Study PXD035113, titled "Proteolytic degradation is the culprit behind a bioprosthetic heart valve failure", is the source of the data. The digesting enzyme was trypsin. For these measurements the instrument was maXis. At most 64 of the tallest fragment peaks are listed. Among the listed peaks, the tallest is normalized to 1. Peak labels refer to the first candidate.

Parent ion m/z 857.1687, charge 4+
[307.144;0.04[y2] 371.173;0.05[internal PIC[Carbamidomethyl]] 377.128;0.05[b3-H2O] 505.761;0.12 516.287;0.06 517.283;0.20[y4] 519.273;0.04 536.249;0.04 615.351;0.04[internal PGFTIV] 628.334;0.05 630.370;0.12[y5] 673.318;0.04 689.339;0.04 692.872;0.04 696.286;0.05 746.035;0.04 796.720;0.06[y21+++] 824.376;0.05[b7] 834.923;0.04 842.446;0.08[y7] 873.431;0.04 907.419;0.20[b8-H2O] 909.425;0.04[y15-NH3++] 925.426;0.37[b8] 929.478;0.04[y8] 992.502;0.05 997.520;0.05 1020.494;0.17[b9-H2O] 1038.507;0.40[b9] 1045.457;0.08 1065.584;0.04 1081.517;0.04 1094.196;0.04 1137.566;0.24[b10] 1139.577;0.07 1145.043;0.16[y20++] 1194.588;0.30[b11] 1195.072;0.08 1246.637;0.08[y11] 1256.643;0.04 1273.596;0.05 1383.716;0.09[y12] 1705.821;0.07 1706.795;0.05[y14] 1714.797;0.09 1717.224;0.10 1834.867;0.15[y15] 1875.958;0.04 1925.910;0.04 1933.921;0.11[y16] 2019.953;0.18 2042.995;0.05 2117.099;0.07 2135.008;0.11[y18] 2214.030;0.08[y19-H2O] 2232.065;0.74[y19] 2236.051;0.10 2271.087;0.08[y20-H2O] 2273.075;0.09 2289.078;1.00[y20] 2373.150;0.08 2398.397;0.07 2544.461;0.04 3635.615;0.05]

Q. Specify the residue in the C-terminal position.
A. K = lysine.

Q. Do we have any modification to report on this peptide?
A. Yes, it is modified: carbamidomethylation on C3, carbamidomethylation on C17 and carbamidomethylation on C29.

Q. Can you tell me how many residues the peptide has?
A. The peptide is 30 residues long.

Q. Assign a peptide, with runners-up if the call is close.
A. FSC[Carbamidomethyl]KPGFTIVGPNSVQC[Carbamidomethyl]YHFGLSPDLPIC[Carbamidomethyl]K 0.99